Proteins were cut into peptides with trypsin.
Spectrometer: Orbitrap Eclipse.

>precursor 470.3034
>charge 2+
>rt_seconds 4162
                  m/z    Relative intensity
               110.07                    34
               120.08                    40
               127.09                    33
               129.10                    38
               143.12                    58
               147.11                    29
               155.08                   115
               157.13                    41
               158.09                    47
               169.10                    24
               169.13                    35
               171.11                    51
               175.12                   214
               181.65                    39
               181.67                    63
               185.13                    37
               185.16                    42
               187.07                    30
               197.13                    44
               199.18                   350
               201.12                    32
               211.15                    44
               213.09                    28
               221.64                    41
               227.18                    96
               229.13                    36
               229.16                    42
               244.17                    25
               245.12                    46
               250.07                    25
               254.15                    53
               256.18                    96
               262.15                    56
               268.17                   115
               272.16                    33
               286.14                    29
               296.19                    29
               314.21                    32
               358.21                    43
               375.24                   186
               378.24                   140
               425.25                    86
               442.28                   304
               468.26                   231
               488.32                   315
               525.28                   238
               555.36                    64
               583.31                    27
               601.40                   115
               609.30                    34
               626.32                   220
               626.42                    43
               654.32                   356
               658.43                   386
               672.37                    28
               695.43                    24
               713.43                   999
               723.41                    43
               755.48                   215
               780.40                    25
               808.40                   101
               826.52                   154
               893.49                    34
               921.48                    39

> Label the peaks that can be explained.
175.12,y1+ +R
442.28,y4+ +PVA
221.64,y4++
555.36,y5+ +L
713.43,y7+ +SA
826.52,y8+ +L
227.18,b2+ +IL
314.21,b3+ +S
158.09,y1-NH3+
229.13,y2-NH3+
425.25,y4-NH3+
695.43,y7-H2O+
296.19,b3-H2O+
199.18,a2+
268.17,int(PVA)

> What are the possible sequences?
1) ILSALPVAR (99%)
Probable co-eluting peptide: RVPDGEPGLLLSR (3+), giving b2+ 256.18, y2+ 262.15, y3+ 375.24, b4+ 468.26, y4+ 488.32, b5+ 525.28, y5+ 601.40, b6+ 654.32, y6+ 658.43, y7+ 755.48, b8+ 808.40, b9+ 921.48